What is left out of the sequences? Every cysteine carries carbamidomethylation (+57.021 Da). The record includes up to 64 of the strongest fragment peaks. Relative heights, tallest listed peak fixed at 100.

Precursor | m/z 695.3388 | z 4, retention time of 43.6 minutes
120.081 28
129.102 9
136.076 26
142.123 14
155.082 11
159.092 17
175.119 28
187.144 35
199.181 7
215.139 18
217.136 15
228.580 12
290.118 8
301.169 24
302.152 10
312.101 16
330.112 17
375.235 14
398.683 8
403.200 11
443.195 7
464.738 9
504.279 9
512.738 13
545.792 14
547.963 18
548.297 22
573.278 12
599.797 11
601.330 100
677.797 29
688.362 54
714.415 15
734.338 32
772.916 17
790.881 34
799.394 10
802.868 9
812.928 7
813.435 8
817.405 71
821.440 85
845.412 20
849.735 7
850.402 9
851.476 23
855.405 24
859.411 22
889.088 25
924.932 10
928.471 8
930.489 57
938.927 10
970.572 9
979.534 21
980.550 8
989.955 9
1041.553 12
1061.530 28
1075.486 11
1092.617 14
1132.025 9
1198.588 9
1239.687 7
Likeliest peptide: ITGMLLEIDNSELLHMLESPESLR + a calcium ion in place of two protons (+37.947 Da) (site open)
Confidence: fairly confident
Precursor neutral mass: 2777.326 Da
Fragment matches: 175.119 [y1] | 187.144 [a2] | 215.139 [b2] | 290.118 [internal TGM] | 301.169 [y5^2] | 302.152 [internal GML] | 375.235 [y3] | 403.200 [b4] | 504.279 [y4] | 599.797 [y10^2] | 601.330 [y5] | 688.362 [y6] | 799.394 [y7-18] | 817.405 [y7] | 850.402 [b15-18^2] | 855.405 [y22^3] | 859.411 [b15^2] | 889.088 [y23^3] | 924.932 [b16^2] | 930.489 [y8] | 1061.530 [y9] | 1075.486 [y18^2] | 1132.025 [y19^2] | 1198.588 [y10]

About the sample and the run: The analysed material came from Homo sapiens. The sample: material: stress granule immunoprecipitate; genotype: FUS P525L; treatment: anti-GFP pull-down (GFP-G3BP1); stress: sodium arsenite 0.5 mM. Protease for the digest: trypsin. Fragmentation: HCD; instrument: Orbitrap Exploris 480.